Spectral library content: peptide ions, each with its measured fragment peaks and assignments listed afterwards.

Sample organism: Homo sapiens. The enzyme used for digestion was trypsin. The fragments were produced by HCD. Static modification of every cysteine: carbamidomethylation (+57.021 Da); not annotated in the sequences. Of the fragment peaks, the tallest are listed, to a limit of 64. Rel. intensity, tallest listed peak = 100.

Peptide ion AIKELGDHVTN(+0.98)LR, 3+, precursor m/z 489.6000
* 101.071,10
* 102.055,16 imm E
* 110.071,48 imm H
* 112.087,5 imm R-NH3
* 115.087,5
* 120.081,35
* 127.087,5
* 129.066,5
* 129.102,100
* 130.065,7
* 130.086,17
* 136.075,35
* 141.065,4
* 141.102,6
* 143.118,6
* 145.097,10
* 147.113,19
* 155.081,6
* 157.133,39 a2
* 158.092,9 y1-NH3
* 159.076,4
* 159.091,7
* 166.060,7
* 171.149,6
* 173.092,10
* 173.128,7
* 175.119,35 y1
* 183.112,5
* 183.149,5
* 185.091,6
* 185.128,6 b2
* 187.108,5
* 187.143,6
* 197.128,8
* 199.180,5
* 201.087,4
* 201.122,8
* 215.138,8
* 226.118,5
* 234.122,5
* 240.133,9
* 242.186,4
* 244.165,4
* 251.149,8
* 272.172,4
* 274.187,6
* 288.202,53 y2
* 370.706,5 y6++
* 403.232,4 y3
* 434.241,5
* 484.229,6
* 503.295,6
* 504.275,12 y4
* 513.274,5 y9++
* 543.273,4
* 568.792,7 y10-H2O++
* 601.380,5
* 602.359,4
* 603.356,7 y5
* 618.318,8
* 641.345,4
* 641.844,6 y11++
* 680.335,5
* 740.404,6 y6
Confidence: 90%

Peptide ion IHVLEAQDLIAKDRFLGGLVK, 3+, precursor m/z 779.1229
* 101.072,7 imm Q
* 102.055,5 imm E
* 110.072,74 imm H
* 120.081,23 imm F
* 129.103,41 y1-H2O
* 130.087,17 y1-NH3
* 136.076,25
* 147.113,19 y1
* 159.092,5
* 164.118,4
* 166.061,51
* 173.129,5
* 175.119,10
* 178.134,10
* 183.077,4
* 185.165,12 int VL-CO
* 200.103,4 int AQ
* 201.124,7 int DL-CO
* 209.140,20 int HV-CO
* 213.160,10 int VL
* 215.140,7 int LE-CO
* 223.156,16 a2
* 228.134,4 int LGG
* 229.119,4 int DL
* 234.124,38
* 237.137,12 int HV
* 243.134,10 int LE
* 244.092,4 int QD
* 246.181,8 y2
* 249.160,6
* 251.150,100 b2
* 288.204,4
* 314.171,4 int LEA
* 315.131,9 int AQD
* 332.208,10 b3-H2O
* 342.201,6 int VLE
* 350.219,46 b3
* 426.161,4
* 444.173,4 int EAQD
* 473.311,5 y5
* 557.257,5
* 670.343,4
* 715.457,6 y13++
* 741.413,4
* 775.421,5
* 872.516,8 y16++
* 873.499,4
* 889.567,6 y8
* 906.472,7 b8
* 920.503,3
* 937.032,6 y17++
* 958.556,8
* 959.547,4
* 993.574,19 y18++
* 1004.598,7 y9
* 1043.114,9 y19++
* 1071.618,5
* 1132.693,6 y10
* 1133.676,4
* 1203.727,12 y11
* 1205.697,5
* 1209.683,5
* 1316.811,6 y12
* 1544.882,5
Confidence: 99%